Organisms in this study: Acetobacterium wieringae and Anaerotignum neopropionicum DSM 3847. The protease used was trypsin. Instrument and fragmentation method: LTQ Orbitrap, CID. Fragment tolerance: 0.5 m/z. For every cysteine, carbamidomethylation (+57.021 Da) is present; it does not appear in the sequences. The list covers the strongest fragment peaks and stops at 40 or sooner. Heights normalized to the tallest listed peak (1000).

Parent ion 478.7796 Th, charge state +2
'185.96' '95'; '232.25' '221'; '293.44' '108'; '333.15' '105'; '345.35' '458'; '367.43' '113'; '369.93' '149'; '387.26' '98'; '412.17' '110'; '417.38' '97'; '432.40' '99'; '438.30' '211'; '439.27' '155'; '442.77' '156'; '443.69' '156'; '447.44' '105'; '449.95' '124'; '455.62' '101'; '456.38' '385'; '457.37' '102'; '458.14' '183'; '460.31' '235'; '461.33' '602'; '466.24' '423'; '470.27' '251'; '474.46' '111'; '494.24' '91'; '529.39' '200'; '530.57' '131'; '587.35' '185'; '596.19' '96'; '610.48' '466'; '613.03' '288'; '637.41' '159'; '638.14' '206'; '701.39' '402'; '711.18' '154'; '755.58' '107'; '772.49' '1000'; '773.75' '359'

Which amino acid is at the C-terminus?
It is arginine (R).

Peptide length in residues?
Residue count: 9.

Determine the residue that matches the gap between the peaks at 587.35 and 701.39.
Taking the difference yields 114.04, in agreement with asparagine (N), residue mass 114.04.

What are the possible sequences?
LAANIELGR 0.99

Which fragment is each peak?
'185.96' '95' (unassigned); '232.25' '221' (y2); '293.44' '108' (unassigned); '333.15' '105' (unassigned); '345.35' '458' (y3); '367.43' '113' (unassigned); '369.93' '149' (unassigned); '387.26' '98' (unassigned); '412.17' '110' (unassigned); '417.38' '97' (unassigned); '432.40' '99' (unassigned); '438.30' '211' (unassigned); '439.27' '155' (unassigned); '442.77' '156' (unassigned); '443.69' '156' (unassigned); '447.44' '105' (unassigned); '449.95' '124' (unassigned); '455.62' '101' (unassigned); '456.38' '385' (unassigned); '457.37' '102' (unassigned); '458.14' '183' (unassigned); '460.31' '235' (unassigned); '461.33' '602' (unassigned); '466.24' '423' (b5-NH3); '470.27' '251' (unassigned); '474.46' '111' (y4); '494.24' '91' (unassigned); '529.39' '200' (unassigned); '530.57' '131' (unassigned); '587.35' '185' (y5); '596.19' '96' (unassigned); '610.48' '466' (unassigned); '613.03' '288' (unassigned); '637.41' '159' (unassigned); '638.14' '206' (unassigned); '701.39' '402' (y6); '711.18' '154' (unassigned); '755.58' '107' (unassigned); '772.49' '1000' (y7); '773.75' '359' (unassigned)

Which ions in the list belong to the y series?
y2, y3, y4, y5, y6 and y7.

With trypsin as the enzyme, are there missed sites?
No.

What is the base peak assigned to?
That peak, m/z 772.49, is y7: the last 7 residues (ANIELGR), charge 1+.